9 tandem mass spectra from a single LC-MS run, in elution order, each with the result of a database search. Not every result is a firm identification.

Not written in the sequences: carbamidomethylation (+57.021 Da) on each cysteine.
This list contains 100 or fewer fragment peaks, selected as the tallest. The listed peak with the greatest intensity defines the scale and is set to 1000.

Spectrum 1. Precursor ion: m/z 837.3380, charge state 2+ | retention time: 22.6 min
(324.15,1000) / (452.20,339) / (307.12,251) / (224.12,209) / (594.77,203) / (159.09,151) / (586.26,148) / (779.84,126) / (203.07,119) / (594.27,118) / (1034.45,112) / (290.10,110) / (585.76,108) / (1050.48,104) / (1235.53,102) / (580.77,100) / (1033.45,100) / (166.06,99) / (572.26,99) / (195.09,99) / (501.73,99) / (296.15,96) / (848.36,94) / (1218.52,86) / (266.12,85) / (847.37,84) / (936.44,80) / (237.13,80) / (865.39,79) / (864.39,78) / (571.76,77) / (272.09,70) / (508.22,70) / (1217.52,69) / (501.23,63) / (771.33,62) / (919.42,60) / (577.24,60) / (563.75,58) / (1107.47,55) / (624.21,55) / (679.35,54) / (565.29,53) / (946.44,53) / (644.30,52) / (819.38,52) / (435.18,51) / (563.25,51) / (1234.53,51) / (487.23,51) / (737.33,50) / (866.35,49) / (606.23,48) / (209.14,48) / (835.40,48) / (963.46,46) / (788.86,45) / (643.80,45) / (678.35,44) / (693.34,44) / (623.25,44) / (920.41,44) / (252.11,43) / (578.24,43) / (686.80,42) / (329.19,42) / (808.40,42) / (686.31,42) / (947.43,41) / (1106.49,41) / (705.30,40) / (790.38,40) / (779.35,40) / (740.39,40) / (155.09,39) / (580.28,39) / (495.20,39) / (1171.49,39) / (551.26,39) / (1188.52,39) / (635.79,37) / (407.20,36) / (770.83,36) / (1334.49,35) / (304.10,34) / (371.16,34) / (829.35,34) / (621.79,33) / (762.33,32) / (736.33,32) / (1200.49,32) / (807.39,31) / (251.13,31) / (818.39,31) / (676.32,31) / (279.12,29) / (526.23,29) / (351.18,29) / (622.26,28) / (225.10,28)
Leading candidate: WHQLQNENHVSS(ph)D
How sure: low
Not ruled out: WHQLQNENHVS(ph)SD, low
What each peak is under the best match:
| m/z | ion |
|---|---|
| 159.09 | immonium W |
| 203.07 | y_2-H3PO4 |
| 290.10 | y_3-H3PO4 |
| 296.15 | a_2 |
| 324.15 | b_2 |
| 351.18 | int NHV |
| 435.18 | b_3-NH3 |
| 452.20 | b_3 |
| 495.20 | int NENH |
| 526.23 | y_5-H3PO4 |
| 565.29 | b_4 |
| 585.76 | b_9-NH3^2 |
| 586.26 | b_9-NH3^2+i |
| 594.27 | b_9^2 |
| 624.21 | y_5 |
| 643.80 | b_10^2 |
| 644.30 | b_10^2+i |
| 676.32 | b_5-NH3 |
| 693.34 | b_5 |
| 770.83 | b_12^2 |
| 771.33 | b_12^2+i |
| 790.38 | b_6-NH3 |
| 807.39 | b_6 |
| 919.42 | b_7-NH3 |
| 936.44 | b_7 |
| 1033.45 | b_8-NH3 |
| 1034.45 | b_8-NH3+i |
| 1050.48 | b_8 |

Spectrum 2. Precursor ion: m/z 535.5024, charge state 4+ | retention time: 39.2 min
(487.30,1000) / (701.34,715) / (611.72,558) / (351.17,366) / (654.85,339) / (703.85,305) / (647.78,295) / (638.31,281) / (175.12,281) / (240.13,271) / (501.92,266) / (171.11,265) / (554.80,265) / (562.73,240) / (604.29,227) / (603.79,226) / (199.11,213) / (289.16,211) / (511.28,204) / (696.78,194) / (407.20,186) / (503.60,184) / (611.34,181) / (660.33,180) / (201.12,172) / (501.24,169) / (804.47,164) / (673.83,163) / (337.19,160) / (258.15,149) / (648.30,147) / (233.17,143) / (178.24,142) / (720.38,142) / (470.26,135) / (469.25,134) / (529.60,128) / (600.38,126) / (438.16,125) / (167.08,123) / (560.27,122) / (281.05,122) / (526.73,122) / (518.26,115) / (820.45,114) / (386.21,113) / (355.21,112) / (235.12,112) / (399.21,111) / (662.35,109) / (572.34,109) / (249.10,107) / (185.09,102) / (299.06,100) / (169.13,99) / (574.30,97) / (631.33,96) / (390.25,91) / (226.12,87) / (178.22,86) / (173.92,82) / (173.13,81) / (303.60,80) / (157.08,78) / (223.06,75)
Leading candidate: RVHS(ph)DSETDDIGFIPSKR
How sure: very low
Not ruled out: RVHSDS(ph)ETDDIGFIPSKR, very low; RVHSDSET(ph)DDIGFIPSKR, very low
What each peak is under the best match:
| m/z | ion |
|---|---|
| 175.12 | y_1 |
| 390.25 | y_3 |
| 487.30 | y_4 |
| 562.73 | b_10-H3PO4^2 |
| 574.30 | y_10^2 |
| 600.38 | y_5 |
| 611.72 | b_10^2 |
| 647.78 | b_12-H3PO4^2 |
| 696.78 | b_12^2 |
| 804.47 | y_7 |

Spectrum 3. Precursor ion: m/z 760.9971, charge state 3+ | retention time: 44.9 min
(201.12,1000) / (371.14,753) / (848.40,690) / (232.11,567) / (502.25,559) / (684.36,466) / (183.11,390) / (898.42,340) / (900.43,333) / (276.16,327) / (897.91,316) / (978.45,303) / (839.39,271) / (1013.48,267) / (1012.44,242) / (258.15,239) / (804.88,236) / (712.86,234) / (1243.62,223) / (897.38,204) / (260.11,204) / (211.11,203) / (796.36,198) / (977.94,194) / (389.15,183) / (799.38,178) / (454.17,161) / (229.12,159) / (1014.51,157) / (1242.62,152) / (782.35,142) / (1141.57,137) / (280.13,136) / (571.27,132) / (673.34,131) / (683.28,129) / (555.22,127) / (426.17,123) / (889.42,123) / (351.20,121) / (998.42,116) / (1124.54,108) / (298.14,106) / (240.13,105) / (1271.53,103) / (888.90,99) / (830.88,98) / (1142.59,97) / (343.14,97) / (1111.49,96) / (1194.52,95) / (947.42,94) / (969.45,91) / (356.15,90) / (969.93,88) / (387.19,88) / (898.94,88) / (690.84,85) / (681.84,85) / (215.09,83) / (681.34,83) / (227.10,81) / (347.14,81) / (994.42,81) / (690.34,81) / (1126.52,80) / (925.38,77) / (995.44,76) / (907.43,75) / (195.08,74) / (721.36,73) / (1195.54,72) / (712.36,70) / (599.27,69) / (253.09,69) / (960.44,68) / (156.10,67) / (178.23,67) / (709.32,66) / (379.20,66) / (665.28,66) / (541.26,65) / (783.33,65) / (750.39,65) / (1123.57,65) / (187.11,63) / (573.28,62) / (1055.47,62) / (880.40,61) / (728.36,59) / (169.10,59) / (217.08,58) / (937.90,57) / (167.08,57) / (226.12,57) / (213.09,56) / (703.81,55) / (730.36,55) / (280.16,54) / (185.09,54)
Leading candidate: EVCVSGGDHTQLTDLS(ph)PEEK
How sure: high
Not ruled out: n/a
Modified residues: phosphorylation on S16 | Order taken from the database: E1-V2, S5-Q11, T13-S16, P17-E18, E19-K20
What each peak is:
| m/z | ion |
|---|---|
| 169.10 | int VS-H2O |
| 187.11 | int VS |
| 201.12 | a_2 |
| 211.11 | b_2-H2O |
| 217.08 | int TD |
| 227.10 | int PE |
| 229.12 | b_2 |
| 232.11 | int VC-CO |
| 253.09 | int DH |
| 258.15 | y_2-H2O |
| 260.11 | int VC |
| 276.16 | y_2 |
| 347.14 | int CVS |
| 356.15 | int PEE |
| 371.14 | b_3-H2O |
| 387.19 | y_3-H2O |
| 389.15 | b_3 |
| 502.25 | y_4 |
| 571.27 | y_5-H3PO4 |
| 684.36 | y_6-H3PO4 |
| 690.34 | y_12-H3PO4^2 |
| 690.84 | y_12-H3PO4^2+i |
| 799.38 | y_7-H3PO4 |
| 804.88 | y_15-H3PO4^2 |
| 848.40 | y_16-H3PO4^2 |
| 897.38 | y_16^2 |
| 900.43 | y_8-H3PO4 |
| 937.90 | y_17-H2O^2 |
| 977.94 | y_18-H3PO4^2 |
| 978.45 | y_18-H3PO4^2+i |
| 994.42 | b_18-H2O^2 |
| 998.42 | y_8 |
| 1111.49 | y_9 |
| 1141.57 | y_10-H3PO4 |
| 1242.62 | y_11-H3PO4 |
| 1243.62 | y_11-H3PO4+i |

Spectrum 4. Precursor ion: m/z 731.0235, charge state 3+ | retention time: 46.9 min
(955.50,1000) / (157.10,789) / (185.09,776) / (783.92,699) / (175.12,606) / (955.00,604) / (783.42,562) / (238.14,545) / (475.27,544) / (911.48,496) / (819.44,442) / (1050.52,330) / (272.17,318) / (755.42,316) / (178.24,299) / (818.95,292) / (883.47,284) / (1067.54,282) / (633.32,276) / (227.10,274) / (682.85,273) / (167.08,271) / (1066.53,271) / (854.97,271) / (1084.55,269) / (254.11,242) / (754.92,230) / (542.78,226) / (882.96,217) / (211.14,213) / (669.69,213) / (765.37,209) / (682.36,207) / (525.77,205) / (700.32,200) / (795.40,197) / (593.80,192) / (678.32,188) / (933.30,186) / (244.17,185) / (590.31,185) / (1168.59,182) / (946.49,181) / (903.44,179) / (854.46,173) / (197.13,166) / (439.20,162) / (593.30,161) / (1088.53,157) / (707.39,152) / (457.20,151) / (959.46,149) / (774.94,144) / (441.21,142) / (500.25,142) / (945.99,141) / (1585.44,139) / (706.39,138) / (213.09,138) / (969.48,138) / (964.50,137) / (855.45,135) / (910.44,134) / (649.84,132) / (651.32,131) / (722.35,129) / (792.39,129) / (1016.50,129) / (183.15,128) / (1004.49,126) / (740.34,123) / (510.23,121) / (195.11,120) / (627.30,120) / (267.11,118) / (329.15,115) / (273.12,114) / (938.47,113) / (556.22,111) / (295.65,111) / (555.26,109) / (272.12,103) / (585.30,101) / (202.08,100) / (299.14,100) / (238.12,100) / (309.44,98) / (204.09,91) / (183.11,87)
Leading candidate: SPSGGAAGPLLTPSQS(ph)LDGSRR
How sure: low
Not ruled out: SPSGGAAGPLLTPS(ph)QSLDGSRR, low; SPSGGAAGPLLT(ph)PSQSLDGSRR, very low
What each peak is under the best match:
| m/z | ion |
|---|---|
| 157.10 | a_2 |
| 167.08 | b_2-H2O |
| 175.12 | y_1 |
| 183.15 | int PL-CO |
| 185.09 | b_2 |
| 202.08 | int SGG |
| 211.14 | int PL |
| 238.14 | y_4^2 |
| 254.11 | b_3-H2O |
| 272.12 | b_3 |
| 295.65 | y_5^2 |
| 299.14 | int PSGG |
| 329.15 | b_4 |
| 439.20 | b_6-H2O |
| 457.20 | b_6 |
| 475.27 | y_4 |
| 510.23 | b_7-H2O |
| 542.78 | y_10-H3PO4^2 |
| 590.31 | y_5 |
| 593.30 | y_11-H3PO4^2 |
| 593.80 | y_11-H3PO4^2+i |
| 649.84 | y_12-H3PO4^2 |
| 706.39 | y_13-H3PO4^2 |
| 754.92 | y_14-H3PO4^2 |
| 755.42 | y_14-H3PO4^2+i |
| 783.42 | y_15-H3PO4^2 |
| 783.92 | y_15-H3PO4^2+i |
| 795.40 | b_10 |
| 818.95 | y_16-H3PO4^2 |
| 819.44 | y_16-H3PO4^2+i |
| 854.46 | y_17-H3PO4^2 |
| 854.97 | y_17-H3PO4^2+i |
| 882.96 | y_18-H3PO4^2 |
| 883.47 | y_18-H3PO4^2+i |
| 903.44 | y_17^2 |
| 911.48 | y_19-H3PO4^2 |
| 955.00 | y_20-H3PO4^2 |
| 955.50 | y_20-H3PO4^2+i |
| 1084.55 | y_10-H3PO4 |

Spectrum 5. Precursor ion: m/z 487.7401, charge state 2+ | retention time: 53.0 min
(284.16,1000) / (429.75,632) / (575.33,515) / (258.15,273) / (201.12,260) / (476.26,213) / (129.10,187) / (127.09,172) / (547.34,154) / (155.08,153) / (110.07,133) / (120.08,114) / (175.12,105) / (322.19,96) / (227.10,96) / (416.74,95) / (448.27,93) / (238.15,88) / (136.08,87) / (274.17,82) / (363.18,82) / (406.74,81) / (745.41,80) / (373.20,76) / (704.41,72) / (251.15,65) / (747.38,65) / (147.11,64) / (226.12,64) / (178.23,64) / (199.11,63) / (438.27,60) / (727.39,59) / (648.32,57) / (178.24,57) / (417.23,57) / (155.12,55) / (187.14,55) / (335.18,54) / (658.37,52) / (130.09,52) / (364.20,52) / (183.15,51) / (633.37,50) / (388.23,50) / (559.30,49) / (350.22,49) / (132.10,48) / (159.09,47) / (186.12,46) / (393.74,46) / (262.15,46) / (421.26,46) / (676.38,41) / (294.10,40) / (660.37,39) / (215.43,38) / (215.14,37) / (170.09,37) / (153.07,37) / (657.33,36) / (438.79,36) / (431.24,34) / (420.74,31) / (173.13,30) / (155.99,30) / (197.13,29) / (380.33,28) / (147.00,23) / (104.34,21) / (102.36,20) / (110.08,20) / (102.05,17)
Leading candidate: GPAHLVTS(ph)L
How sure: high
Not ruled out: n/a
Modified residues: phosphorylation on S8 | Order taken from the database: G1-P2
What each peak is:
| m/z | ion |
|---|---|
| 110.07 | immonium H |
| 127.09 | a_2 |
| 132.10 | y_1 |
| 155.08 | b_2 |
| 201.12 | y_2-H3PO4 |
| 226.12 | b_3 |
| 322.19 | int AHL |
| 335.18 | a_4 |
| 350.22 | int HLV |
| 363.18 | b_4 |
| 373.20 | b_8-H3PO4^2 |
| 421.26 | int AHLV |
| 448.27 | a_5 |
| 476.26 | b_5 |
| 547.34 | a_6 |
| 575.33 | b_6 |
| 658.37 | b_7-H2O |
| 676.38 | b_7 |
| 745.41 | b_8-H3PO4 |

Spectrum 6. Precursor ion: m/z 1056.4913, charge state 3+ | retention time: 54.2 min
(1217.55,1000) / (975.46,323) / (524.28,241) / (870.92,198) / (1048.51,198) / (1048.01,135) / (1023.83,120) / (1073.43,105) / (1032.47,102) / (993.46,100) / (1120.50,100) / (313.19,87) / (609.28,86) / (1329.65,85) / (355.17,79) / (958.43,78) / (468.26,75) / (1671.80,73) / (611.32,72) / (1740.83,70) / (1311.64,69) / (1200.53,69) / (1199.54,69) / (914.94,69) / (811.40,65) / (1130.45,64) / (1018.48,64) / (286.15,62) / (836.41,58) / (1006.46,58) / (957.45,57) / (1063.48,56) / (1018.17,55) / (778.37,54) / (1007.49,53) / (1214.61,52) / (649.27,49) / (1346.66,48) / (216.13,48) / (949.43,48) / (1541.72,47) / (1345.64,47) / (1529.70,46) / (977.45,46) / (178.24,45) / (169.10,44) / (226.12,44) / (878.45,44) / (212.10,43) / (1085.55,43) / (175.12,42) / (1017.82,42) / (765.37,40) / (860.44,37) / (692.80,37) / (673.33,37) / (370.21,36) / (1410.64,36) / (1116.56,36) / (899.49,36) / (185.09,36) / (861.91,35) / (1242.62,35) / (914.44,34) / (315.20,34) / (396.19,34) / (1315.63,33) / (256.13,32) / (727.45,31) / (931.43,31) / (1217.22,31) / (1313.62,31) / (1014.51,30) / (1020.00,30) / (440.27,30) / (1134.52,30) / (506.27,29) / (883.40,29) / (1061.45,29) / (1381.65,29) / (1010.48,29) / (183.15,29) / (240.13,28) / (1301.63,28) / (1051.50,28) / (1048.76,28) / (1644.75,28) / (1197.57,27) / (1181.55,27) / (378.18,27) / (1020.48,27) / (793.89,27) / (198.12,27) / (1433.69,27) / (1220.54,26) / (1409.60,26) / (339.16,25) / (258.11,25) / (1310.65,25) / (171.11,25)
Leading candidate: T(ph)PSSPSKSPASFEIPASTTEADGDGLNKPAK
How sure: very low
Not ruled out: TPSSPSKS(ph)PASFEIPASTTEADGDGLNKPAK, very low; TPSS(ph)PSKSPASFEIPASTTEADGDGLNKPAK, very low; TPS(ph)SPSKSPASFEIPASTTEADGDGLNKPAK, very low
What each peak is under the best match:
| m/z | ion |
|---|---|
| 315.20 | y_3 |
| 727.45 | y_7 |
| 836.41 | y_17^2 |
| 899.49 | y_9 |
| 977.45 | b_19^2 |
| 1014.51 | y_10 |
| 1023.83 | parent-H3PO4^3 |
| 1085.55 | y_11 |
| 1197.57 | y_12-NH3 |
| 1200.53 | b_25-H3PO4^2 |
| 1214.61 | y_12 |
| 1315.63 | y_13 |
| 1671.80 | y_17 |
Probable co-eluting peptide: RES(ph)LTSFGNGPLSPGGPSKPGGGGGGPGSSSTSR, charge 3, m/z 1056.16; its peaks: y_1 175.12, b_2 286.15, y_11 949.43, y_14 1120.50, y_15 1217.55, y_16 1345.64

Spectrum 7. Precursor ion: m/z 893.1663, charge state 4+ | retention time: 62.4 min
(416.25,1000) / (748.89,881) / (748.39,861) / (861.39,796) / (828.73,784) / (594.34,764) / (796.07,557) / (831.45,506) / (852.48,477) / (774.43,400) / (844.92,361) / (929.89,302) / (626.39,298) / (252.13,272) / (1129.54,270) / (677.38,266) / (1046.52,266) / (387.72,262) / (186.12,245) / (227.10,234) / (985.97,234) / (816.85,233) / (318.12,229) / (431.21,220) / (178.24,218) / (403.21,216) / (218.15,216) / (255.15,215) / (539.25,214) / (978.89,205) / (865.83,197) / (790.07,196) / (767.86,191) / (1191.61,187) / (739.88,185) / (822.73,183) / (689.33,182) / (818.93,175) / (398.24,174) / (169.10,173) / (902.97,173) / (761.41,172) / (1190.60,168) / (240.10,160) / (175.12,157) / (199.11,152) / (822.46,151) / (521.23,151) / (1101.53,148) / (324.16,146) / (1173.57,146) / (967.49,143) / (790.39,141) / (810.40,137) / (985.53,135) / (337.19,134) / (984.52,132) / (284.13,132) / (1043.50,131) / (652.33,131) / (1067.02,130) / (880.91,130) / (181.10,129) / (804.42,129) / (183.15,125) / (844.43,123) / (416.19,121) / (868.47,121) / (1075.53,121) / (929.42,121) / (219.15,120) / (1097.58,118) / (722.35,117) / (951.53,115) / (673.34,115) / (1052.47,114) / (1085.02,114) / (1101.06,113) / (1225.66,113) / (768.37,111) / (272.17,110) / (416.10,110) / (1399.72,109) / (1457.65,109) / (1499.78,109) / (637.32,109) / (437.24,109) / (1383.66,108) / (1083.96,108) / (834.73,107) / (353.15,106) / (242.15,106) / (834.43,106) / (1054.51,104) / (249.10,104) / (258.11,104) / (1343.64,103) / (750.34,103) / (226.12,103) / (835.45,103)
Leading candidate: EQVVT(ph)PPAASDIPADS(ph)PAPAPPGPTGSAGPPGPPGPR
How sure: medium
Not ruled out: EQVVTPPAAS(ph)DIPADS(ph)PAPAPPGPTGSAGPPGPPGPR, very low; EQVVT(ph)PPAAS(ph)DIPADSPAPAPPGPTGSAGPPGPPGPR, very low
What each peak is under the best match:
| m/z | ion |
|---|---|
| 175.12 | y_1 |
| 240.10 | b_2-H2O |
| 255.15 | y_2-NH3 |
| 258.11 | b_2 |
| 272.17 | y_2 |
| 387.72 | y_8^2 |
| 677.38 | y_7 |
| 748.39 | y_17^2 |
| 748.89 | y_17^2+i |
| 774.43 | y_8 |
| 804.42 | b_8-H3PO4 |
| 831.45 | y_9 |
| 1190.60 | b_12-H3PO4 |
| 1191.61 | b_12-H3PO4+i |

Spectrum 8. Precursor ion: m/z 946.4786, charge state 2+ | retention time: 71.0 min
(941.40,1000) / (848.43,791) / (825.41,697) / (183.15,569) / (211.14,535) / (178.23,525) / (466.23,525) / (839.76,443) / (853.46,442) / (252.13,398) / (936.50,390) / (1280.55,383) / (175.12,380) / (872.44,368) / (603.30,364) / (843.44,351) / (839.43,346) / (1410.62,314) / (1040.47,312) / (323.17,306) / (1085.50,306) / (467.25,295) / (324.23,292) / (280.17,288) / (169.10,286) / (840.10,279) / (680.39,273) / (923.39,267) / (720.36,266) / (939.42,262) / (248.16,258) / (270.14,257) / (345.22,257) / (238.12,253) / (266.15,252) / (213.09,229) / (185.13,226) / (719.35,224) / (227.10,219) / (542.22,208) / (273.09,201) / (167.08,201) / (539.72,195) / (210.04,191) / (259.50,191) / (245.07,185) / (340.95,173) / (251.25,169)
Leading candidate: ALSPLLQEVPSASSS(ph)PTK
How sure: low
Not ruled out: ALSPLLQEVPSASS(ph)SPTK, very low; ALSPLLQEVPSAS(ph)SSPTK, very low
What each peak is under the best match:
| m/z | ion |
|---|---|
| 185.13 | b_2 |
| 248.16 | y_2 |
| 345.22 | y_3 |
| 843.44 | y_9-H3PO4 |
| 923.39 | y_9-H2O |
| 941.40 | y_9 |
| 1040.47 | y_10 |
| 1280.55 | y_12-NH3 |

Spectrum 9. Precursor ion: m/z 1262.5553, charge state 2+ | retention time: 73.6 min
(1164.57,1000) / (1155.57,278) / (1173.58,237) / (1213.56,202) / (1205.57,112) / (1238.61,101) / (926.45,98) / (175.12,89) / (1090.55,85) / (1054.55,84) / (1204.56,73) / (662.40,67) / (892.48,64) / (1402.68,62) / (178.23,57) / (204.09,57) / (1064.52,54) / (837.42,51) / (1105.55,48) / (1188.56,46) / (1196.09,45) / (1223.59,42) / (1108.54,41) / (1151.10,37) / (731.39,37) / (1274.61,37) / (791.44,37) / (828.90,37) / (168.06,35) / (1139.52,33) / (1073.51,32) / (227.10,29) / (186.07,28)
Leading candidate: SLPELDRDKS(ph)DS(ph)ETEGLVFAR
How sure: medium
Not ruled out: n/a
What each peak is:
| m/z | ion |
|---|---|
| 175.12 | y_1 |
| 662.40 | y_6 |
| 791.44 | y_7 |
| 892.48 | y_8 |
| 926.45 | b_8 |
| 1054.55 | b_9 |
| 1090.55 | y_10-H3PO4 |
| 1205.57 | y_11-H3PO4 |
| 1213.56 | parent-H3PO4^2 |
| 1238.61 | b_11-H3PO4 |

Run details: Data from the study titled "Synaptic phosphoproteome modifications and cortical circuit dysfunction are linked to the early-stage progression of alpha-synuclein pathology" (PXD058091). Taxon: Mus musculus. Conditions of this sample: strain: C57; material: sensorimotor cortex homogenate; treatment: monomeric alpha-synuclein (control); time: 3 months post-injection; extract: phosphopeptide enrichment (PolyMAC). Proteins were cut into peptides with trypsin. Peptides were fragmented with HCD and the spectra were recorded on Orbitrap Fusion Lumos.